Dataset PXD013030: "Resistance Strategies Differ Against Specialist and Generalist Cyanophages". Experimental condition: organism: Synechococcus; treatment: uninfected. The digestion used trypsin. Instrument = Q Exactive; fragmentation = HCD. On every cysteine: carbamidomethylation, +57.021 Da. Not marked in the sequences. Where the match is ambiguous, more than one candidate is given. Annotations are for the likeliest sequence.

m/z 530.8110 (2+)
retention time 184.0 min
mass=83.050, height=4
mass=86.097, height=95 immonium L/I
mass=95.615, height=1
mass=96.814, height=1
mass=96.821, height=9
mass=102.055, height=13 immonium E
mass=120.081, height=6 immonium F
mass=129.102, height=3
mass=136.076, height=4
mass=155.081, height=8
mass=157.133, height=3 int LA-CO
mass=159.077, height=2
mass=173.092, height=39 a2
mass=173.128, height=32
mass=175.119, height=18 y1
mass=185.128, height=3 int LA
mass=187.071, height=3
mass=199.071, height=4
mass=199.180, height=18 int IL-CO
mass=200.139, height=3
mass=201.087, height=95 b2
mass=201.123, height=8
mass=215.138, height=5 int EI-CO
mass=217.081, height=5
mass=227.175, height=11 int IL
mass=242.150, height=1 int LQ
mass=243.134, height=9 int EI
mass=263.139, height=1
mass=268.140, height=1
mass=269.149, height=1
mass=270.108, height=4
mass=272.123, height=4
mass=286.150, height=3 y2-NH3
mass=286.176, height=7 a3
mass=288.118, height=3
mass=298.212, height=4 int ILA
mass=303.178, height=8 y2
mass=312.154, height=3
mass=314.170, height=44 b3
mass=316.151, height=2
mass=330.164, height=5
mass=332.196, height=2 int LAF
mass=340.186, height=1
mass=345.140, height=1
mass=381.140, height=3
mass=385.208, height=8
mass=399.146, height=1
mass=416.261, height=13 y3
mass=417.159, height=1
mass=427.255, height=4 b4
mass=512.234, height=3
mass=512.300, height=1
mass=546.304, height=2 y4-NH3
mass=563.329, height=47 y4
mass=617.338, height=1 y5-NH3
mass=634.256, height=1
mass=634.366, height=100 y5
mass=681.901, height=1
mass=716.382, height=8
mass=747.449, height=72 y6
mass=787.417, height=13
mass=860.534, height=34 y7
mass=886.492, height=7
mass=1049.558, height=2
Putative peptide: AEILAFLQR
Estimated probability: 99%
Modifications: none; Chemical formula: C49H81N13O13; Calculated mass: 1059.6077 Da; Error: -0.2 ppm; Explained intensity: 80%; Observed mass: 1059.607 Da; Residues whose order the peaks leave open: A1-E2